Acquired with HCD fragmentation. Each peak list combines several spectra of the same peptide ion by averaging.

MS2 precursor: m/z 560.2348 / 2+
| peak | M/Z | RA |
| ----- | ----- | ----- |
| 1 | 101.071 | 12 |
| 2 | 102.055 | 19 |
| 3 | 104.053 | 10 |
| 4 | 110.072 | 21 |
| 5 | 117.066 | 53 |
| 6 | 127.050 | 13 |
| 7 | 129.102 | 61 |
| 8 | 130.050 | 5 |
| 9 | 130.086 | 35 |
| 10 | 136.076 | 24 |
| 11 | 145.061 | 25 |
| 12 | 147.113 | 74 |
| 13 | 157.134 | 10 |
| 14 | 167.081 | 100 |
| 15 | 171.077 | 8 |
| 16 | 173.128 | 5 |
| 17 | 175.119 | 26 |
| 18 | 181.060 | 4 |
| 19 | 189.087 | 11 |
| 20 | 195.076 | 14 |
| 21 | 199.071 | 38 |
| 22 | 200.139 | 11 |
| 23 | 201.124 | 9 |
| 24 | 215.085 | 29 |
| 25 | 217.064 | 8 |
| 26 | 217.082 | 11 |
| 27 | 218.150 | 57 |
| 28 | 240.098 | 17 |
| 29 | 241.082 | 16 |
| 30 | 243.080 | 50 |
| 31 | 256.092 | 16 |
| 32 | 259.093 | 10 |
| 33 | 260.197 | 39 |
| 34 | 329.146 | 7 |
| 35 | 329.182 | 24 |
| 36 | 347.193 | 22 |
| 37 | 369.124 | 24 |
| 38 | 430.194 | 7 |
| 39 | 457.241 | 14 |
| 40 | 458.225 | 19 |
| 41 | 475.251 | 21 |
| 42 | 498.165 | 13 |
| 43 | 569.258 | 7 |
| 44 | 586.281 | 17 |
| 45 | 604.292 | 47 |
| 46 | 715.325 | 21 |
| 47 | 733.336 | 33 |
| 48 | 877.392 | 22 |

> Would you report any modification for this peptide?
Yes; cyclisation to pyroglutamate on Q1.

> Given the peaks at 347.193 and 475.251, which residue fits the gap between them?
The distance between the peaks is 128.058, which fits the residue mass of glutamine (Q), 128.059.

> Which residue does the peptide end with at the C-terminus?
The residue is lysine (K).

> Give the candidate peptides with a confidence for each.
Q(pyro)MGSEEQEAK
Reliability: firm, 99%

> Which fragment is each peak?
147.113 -> y(1), 129.102 -> y(1)-18, 218.150 -> y(2), 117.066 -> GS-28 internal, 243.080 -> b(2), 604.292 -> y(5), 199.071 -> SE-18 internal, 130.086 -> y(1)-17, 733.336 -> y(6), 215.085 -> a(2), 145.061 -> GS internal, 369.124 -> b(4)-18, 329.182 -> y(3)-18, 877.392 -> y(8), 347.193 -> y(3), 475.251 -> y(4), 715.325 -> y(6)-18, 458.225 -> y(4)-17, 102.055 -> immonium E, 586.281 -> y(5)-18, 241.082 -> EE-18 internal, 457.241 -> y(4)-18, 127.050 -> GS-18 internal, 498.165 -> b(5)-18, 101.071 -> immonium Q, 200.139 -> y(2)-18, 217.082 -> SE internal, 189.087 -> SE-28 internal, 259.093 -> EE internal, 104.053 -> immonium M, 201.124 -> y(2)-17, 430.194 -> y(8)-18^2+, 329.146 -> QEA internal

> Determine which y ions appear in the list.
y1, y2, y3, y4, y5, y6 and y8.

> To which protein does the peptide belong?
Hydroxycarboxylate dehydrogenase B (hcxB, P30178), residues 22 to 31.

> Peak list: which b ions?
b2.